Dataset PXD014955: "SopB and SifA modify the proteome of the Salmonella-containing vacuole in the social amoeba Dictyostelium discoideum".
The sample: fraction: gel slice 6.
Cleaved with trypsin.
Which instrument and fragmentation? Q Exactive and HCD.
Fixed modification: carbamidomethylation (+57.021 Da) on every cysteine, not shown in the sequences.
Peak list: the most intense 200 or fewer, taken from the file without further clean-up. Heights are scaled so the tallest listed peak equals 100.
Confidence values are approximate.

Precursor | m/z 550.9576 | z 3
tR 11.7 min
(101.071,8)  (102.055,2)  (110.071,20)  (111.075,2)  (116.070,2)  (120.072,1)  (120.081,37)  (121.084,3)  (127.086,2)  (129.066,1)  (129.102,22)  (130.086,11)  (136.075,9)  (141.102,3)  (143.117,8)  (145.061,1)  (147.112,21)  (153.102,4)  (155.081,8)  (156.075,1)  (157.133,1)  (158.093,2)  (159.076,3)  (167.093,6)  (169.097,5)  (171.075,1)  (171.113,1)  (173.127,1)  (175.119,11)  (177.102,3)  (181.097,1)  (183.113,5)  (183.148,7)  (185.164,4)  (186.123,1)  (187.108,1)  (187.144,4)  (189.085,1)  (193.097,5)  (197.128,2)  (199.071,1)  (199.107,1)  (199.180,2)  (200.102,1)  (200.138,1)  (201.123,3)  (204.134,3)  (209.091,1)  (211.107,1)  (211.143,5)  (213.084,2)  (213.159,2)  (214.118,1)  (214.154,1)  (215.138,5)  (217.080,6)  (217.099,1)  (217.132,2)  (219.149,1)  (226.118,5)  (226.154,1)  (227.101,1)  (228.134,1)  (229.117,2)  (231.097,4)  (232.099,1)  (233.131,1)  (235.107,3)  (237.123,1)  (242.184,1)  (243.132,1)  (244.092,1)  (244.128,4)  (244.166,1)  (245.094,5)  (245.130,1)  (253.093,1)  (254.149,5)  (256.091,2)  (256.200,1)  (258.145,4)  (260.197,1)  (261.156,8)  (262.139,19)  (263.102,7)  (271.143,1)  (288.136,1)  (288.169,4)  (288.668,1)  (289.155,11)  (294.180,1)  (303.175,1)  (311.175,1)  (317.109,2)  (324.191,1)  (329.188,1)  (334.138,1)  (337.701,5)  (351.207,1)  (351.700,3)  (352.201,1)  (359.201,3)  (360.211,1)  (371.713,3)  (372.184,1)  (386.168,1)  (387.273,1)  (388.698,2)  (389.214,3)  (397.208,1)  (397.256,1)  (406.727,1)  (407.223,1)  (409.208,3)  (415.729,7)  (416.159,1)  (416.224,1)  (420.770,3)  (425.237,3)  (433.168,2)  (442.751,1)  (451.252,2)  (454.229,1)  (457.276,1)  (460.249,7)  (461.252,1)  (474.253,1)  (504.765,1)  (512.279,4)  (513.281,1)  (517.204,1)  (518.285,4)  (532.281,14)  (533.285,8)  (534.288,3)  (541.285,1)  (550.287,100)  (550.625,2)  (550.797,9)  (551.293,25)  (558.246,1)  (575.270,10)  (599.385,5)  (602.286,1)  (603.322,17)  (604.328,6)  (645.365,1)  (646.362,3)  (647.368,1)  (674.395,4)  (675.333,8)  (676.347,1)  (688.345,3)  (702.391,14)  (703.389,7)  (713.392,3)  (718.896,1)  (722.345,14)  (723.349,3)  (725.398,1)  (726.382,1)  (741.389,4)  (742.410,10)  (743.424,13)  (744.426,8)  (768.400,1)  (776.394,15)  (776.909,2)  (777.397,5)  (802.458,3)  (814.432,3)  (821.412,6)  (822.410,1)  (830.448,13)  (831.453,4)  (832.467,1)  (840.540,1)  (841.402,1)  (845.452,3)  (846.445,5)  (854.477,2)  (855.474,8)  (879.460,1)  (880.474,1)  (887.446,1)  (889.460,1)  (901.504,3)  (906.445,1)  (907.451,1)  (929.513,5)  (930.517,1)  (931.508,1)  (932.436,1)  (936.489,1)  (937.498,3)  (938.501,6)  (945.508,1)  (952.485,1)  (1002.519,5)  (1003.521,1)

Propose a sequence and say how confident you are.
* TTRPFVQVFDAQNK (almost certain)

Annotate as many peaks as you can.
m/z 101.071: Imm-Q
m/z 120.081: Imm-F
m/z 121.084: Imm-F iso1
m/z 129.102: y1-H2O
m/z 130.086: y1-NH3
m/z 147.112: y1
m/z 244.128: y2-NH3
m/z 245.130: y2-NH3 iso1
m/z 261.156: y2
m/z 334.138: internal FDA
m/z 351.700: b6(2+)
m/z 352.201: b6(2+) iso1
m/z 359.201: b3
m/z 372.184: y3-NH3
m/z 389.214: y3
m/z 406.727: b7-H2O(2+)
m/z 415.729: b7(2+)
m/z 460.249: y4
m/z 461.252: y4 iso1
m/z 558.246: y5-NH3
m/z 575.270: y5
m/z 603.322: b5
m/z 604.328: b5 iso1
m/z 674.395: a6
m/z 702.391: b6
m/z 703.389: b6 iso1
m/z 722.345: y6
m/z 723.349: y6 iso1
m/z 802.458: a7
m/z 821.412: y7
m/z 822.410: y7 iso1
m/z 830.448: b7
m/z 831.453: b7 iso1
m/z 929.513: b8
m/z 930.517: b8 iso1
m/z 932.436: y8-NH3